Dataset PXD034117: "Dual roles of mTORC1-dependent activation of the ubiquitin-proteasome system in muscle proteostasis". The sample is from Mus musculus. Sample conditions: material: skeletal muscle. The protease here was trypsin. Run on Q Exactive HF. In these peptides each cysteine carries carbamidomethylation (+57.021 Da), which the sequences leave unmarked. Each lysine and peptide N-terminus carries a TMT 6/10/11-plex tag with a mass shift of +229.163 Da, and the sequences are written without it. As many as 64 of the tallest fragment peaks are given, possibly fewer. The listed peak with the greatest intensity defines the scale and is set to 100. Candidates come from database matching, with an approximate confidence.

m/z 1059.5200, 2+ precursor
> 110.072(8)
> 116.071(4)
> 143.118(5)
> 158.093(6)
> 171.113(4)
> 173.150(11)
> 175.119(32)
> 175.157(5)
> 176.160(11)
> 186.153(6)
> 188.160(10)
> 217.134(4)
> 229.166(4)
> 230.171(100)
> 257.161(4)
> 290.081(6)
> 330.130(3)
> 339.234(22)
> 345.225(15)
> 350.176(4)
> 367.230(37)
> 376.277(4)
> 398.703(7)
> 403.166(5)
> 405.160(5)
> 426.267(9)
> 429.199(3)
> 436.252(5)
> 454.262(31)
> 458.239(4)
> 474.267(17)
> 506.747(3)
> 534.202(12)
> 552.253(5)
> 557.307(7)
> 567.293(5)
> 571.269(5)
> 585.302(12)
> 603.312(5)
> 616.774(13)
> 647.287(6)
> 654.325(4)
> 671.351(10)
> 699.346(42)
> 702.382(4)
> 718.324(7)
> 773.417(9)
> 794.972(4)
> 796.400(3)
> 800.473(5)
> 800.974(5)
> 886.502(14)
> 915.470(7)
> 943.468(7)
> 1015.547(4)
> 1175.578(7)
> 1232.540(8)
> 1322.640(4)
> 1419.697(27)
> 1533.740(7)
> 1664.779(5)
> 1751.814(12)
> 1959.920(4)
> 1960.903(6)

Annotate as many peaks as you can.
175.119 = y1 +R, 345.225 = y3 +AV, 474.267 = y4 +E, 603.312 = y5 +E, 702.382 = y6 +V, 773.417 = y7 +A, 886.502 = y8 +I, 1015.547 = y9 +E, 1175.578 = y10 +C, 1322.640 = y11 +F, 1419.697 = y12 +P, 1533.740 = y13 +N, 1664.779 = y14 +M, 1751.814 = y15 +S, 367.230 = b1 +H, 454.262 = b2 +S, 585.302 = b3 +M, 699.346 = b4 +N, 796.400 = b5 +P, 943.468 = b6 +F, 1232.540 = b8 +CE, 616.774 = b8 2+, 158.093 = y1-NH3, 257.161 = y2-NH3, 436.252 = b2-H2O, 567.293 = b3-H2O, 339.234 = a1, 426.267 = a2, 557.307 = a3, 671.351 = a4, 915.470 = a6, 143.118 = int AV-CO, 171.113 = int AV, 290.081 = int CE, 330.130 = int EEA, 403.166 = int CEI, 405.160 = int PFC, 429.199 = int AVEE, 534.202 = int PFCE, 647.287 = int PFCEI, 718.324 = int PFCEIA, 110.072 = imm H, 230.171 = cleaved tag

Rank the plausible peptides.
HSMNPFCEIAVEEAVR (secure)

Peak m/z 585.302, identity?
m/z 585.302 is assigned as b3, that is, the first 3 residues (HSM), charge 1+.

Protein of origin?
Electron transfer flavoprotein subunit beta (Etfb, Q9DCW4), residues 36 to 51 (shared; other genes: 1).